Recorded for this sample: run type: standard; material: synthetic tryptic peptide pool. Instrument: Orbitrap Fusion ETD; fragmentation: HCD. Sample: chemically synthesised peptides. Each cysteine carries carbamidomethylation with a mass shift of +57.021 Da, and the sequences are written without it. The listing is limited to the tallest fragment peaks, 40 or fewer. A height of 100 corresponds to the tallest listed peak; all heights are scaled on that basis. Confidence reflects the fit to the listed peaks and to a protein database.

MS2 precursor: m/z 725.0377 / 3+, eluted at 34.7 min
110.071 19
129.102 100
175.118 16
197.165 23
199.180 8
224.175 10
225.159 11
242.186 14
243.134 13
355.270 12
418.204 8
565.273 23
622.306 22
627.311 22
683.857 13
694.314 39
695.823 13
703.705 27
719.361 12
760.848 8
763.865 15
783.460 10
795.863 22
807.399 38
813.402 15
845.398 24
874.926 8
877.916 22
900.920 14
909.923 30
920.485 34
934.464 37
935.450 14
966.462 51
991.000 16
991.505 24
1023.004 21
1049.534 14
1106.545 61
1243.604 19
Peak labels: 175.12 -> y1, 418.20 -> y3, 565.27 -> y4, 694.31 -> y5, 807.40 -> y6, 920.49 -> y7, 1049.53 -> y8, 1106.55 -> y9, 1243.60 -> y10, 622.31 -> y10^2, 695.82 -> y11^2, 795.86 -> y13^2, 845.40 -> y14^2, 909.92 -> y15^2, 966.46 -> y16^2, 1023.00 -> y17^2, 242.19 -> b2, 355.27 -> b3, 783.46 -> b7, 627.31 -> b11^2, 683.86 -> b12^2, 763.87 -> y13-64^2, 813.40 -> y14-64^2, 877.92 -> y15-64^2, 900.92 -> y15-18^2, 934.46 -> y16-64^2, 991.00 -> y17-64^2, 224.18 -> b2-18, 225.16 -> b2-17, 703.71 -> p-64^3, 719.36 -> p-17^3, 243.13 -> internal-IE, 110.07 -> immonium H, 991.51 -> y17-64^2 isotope
Possible peptides:
#1 KLIEVAEM[Oxidation]HGELIEFNER (0.99)
Chemical formula: C95H153N25O31S
Backbone bonds with an ion: 15 of 17